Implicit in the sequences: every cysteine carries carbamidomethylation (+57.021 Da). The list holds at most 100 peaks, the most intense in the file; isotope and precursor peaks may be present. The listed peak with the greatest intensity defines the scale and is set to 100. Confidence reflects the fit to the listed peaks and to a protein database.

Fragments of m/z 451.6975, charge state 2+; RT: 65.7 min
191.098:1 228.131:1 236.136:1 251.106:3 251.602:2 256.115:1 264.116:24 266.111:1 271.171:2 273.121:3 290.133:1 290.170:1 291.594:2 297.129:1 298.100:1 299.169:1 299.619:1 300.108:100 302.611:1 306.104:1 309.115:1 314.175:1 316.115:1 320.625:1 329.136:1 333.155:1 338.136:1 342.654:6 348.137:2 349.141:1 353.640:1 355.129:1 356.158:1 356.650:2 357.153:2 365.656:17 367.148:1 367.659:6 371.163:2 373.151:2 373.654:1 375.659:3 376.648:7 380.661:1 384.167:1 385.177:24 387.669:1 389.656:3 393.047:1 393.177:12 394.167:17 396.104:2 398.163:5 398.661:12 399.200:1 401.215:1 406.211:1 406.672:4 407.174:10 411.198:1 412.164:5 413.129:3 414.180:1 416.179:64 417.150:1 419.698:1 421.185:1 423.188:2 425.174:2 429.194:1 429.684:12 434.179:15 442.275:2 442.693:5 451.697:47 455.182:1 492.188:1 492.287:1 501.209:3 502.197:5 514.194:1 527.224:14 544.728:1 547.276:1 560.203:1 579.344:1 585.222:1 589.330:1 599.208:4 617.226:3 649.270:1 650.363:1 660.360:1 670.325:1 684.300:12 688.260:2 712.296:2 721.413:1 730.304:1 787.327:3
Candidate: GIGAFDITA and a calcium ion in place of two protons (+37.947 Da), position not fixed by the fragments - 40%
Observed mass: 901.380 Da
Annotated peaks:
- precursor^2, 451.697
- a7, 684.300
- precursor-18^2, 442.693
- b6, 599.208
- b7, 712.296
- b4, 299.169
- b3, 228.131

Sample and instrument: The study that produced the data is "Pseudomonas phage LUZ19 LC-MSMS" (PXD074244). The biological source of the sample is Pseudomonas phage LUZ19. Protein digestion was performed with trypsin. Recorded on impact II.